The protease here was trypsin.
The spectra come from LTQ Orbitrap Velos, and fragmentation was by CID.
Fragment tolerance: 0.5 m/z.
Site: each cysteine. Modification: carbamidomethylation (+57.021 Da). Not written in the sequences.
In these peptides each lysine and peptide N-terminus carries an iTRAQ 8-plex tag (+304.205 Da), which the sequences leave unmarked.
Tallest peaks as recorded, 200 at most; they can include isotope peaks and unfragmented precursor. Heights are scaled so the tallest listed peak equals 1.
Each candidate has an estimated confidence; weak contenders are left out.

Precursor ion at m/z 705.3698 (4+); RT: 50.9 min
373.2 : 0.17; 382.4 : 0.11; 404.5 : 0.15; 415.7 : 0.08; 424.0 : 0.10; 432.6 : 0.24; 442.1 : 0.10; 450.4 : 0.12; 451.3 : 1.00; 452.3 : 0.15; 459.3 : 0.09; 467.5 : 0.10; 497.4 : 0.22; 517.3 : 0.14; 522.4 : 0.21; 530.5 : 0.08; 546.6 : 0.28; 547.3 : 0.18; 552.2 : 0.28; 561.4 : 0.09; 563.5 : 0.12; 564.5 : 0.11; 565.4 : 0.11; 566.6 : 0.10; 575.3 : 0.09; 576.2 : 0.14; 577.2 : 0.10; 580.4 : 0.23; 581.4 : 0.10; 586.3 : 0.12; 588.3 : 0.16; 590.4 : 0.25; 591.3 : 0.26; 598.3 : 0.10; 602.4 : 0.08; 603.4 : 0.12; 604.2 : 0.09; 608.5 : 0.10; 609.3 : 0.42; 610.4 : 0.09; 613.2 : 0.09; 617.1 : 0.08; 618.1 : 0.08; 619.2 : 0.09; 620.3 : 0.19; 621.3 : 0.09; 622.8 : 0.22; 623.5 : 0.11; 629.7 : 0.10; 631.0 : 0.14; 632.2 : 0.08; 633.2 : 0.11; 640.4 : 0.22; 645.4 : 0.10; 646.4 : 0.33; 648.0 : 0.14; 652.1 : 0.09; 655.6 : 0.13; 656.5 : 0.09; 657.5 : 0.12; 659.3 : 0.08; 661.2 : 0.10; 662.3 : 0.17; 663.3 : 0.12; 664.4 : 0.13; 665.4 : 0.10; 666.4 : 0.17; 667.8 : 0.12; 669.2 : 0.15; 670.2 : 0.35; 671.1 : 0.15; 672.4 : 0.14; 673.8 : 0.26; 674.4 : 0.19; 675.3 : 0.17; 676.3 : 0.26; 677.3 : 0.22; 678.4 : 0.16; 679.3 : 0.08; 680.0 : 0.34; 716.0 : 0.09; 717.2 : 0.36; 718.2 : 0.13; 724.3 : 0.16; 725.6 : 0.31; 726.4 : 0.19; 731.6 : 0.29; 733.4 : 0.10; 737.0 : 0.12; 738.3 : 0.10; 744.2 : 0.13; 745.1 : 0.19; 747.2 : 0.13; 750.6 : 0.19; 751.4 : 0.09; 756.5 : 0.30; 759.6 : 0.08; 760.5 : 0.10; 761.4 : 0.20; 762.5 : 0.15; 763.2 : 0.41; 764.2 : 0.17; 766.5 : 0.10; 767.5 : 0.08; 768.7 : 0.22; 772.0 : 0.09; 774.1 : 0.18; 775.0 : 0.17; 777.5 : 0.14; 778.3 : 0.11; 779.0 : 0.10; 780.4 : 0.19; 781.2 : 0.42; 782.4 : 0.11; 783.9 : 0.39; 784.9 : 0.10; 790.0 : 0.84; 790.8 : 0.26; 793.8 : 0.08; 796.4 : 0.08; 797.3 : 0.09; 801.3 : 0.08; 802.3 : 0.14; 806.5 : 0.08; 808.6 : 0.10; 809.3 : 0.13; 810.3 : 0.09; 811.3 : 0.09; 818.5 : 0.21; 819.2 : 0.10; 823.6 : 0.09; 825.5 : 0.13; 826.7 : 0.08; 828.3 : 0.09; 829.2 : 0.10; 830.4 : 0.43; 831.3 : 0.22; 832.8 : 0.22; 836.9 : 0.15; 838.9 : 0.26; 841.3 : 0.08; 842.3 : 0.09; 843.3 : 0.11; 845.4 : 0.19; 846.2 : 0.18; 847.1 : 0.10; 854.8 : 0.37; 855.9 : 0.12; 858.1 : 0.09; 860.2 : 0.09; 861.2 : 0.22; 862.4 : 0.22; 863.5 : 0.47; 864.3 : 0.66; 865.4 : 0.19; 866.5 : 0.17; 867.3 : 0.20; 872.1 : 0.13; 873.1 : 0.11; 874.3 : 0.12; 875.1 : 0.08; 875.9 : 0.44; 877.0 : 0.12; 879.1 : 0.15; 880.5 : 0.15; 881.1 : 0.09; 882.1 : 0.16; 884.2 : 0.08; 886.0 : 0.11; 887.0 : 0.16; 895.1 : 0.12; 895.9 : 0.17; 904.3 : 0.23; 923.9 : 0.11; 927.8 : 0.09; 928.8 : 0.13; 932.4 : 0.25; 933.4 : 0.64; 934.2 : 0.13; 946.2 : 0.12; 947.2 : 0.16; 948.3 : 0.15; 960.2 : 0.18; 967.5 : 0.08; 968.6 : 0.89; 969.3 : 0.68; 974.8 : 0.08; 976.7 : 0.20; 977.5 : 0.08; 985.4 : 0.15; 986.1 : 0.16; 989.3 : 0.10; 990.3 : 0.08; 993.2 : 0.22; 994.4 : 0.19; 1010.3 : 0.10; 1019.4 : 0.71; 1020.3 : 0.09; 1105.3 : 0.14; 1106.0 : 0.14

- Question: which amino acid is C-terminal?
  Lysine, i.e. K.

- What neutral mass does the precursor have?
  Neutral mass = 4 × (m/z − 1.00728) = 2817.450 Da.

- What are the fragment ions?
    451.3 y1
  552.2 y2
  609.3 y3
  724.3 y4
  781.2 y5
  863.5 y14++
  588.3 b3
  717.2 b4
  830.4 b5
  725.6 b10++
  875.9 b13++
  933.4 b14++
  969.3 b15++
  1019.4 b16++
  452.3 y1 iso1
  610.4 y3 iso1
  718.2 b4 iso1
  782.4 y5 iso1
  831.3 b5 iso1

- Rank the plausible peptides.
  VLAELYVSDREGNDATGDGTK
Posterior probability: 99%

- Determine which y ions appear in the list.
  y1, y2, y3, y4, y5 and y14.

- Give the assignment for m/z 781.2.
  What appears at m/z 781.2 is y5, namely the last 5 residues (GDGTK), charge 1+.

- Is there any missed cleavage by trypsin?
  1, after R10.

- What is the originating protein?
  Asparagine--tRNA ligase, cytoplasmic (Nars1, F1LPV0, Rattus norvegicus), residues 13 to 33.